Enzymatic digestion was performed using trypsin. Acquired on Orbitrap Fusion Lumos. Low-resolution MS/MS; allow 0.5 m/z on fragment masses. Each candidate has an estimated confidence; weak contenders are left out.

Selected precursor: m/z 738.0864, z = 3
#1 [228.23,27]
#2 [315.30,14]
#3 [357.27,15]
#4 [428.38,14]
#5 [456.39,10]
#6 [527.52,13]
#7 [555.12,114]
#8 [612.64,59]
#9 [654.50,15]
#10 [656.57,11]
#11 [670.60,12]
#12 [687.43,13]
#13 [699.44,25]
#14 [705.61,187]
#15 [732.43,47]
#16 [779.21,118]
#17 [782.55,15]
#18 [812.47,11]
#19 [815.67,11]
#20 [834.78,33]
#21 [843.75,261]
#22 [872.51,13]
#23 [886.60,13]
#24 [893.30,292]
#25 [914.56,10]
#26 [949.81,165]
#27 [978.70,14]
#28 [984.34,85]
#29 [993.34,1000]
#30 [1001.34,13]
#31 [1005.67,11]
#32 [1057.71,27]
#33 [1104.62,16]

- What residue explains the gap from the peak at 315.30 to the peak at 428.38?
  That is a gap of 113.08, so it matches leucine or isoleucine (L/I) (residue mass 113.08).

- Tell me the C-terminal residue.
  Arginine [R].

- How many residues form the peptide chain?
  Length: 20 residues.

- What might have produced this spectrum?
    VKSLVEFADDIGRQPVLLGR (firm)

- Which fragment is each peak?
  228.23 [b2] | 315.30 [b3] | 428.38 [b4] | 555.12 [y10^2+] | 612.64 [y11^2+] | 705.61 [y13^2+] | 732.43 [parent-H2O^3+] | 779.21 [y14^2+] | 834.78 [y15-H2O^2+] | 843.75 [y15^2+] | 893.30 [y16^2+] | 949.81 [y17^2+] | 984.34 [y18-H2O^2+] | 993.34 [y18^2+] | 1104.62 [b10]

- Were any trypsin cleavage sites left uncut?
  The count is 2, after K2 and R13.

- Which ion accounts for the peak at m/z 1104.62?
  m/z 1104.62 is identified as b10, representing the first 10 residues (VKSLVEFADD), charge 1+.